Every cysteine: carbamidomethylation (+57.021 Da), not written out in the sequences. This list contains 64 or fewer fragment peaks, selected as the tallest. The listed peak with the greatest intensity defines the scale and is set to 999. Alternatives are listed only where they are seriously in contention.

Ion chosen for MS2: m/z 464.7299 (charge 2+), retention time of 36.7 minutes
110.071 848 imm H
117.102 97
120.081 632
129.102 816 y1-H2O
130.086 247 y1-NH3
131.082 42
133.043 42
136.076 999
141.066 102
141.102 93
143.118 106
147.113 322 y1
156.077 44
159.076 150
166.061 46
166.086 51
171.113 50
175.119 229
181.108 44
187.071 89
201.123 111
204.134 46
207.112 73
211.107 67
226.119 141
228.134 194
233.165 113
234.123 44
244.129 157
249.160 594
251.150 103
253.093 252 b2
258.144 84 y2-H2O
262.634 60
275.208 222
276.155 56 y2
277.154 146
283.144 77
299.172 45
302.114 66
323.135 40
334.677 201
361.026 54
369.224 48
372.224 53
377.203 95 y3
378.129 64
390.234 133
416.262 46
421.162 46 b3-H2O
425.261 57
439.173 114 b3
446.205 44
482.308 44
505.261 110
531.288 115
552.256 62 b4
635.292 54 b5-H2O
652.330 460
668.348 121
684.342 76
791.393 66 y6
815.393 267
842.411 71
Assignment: HDWITEK
Match confidence: 0.99
Not ruled out: none
PTMs: none
Formula: C42H61N11O13
Monoisotopic mass: 927.4450 Da
Bond coverage: 6 of 6
Protein: Dihydropteridine reductase (QDPR, Q3T0Z7)
Organism: Bos taurus
Measured neutral mass: 927.445 Da
Peptide ends: one end was not made by the enzyme
Residues whose order the peaks leave open: none

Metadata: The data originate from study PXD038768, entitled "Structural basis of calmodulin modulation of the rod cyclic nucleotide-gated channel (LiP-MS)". Sample from Bos taurus. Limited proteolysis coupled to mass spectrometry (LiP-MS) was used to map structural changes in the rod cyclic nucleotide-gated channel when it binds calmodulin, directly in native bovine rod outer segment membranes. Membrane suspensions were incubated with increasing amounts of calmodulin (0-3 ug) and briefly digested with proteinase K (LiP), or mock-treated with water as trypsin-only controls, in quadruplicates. Recorded for this sample: material: rod outer segment membranes. Peptides were produced with trypsin as the protease. The fragmentation method was HCD, and the measurements were made on Orbitrap Exploris 480.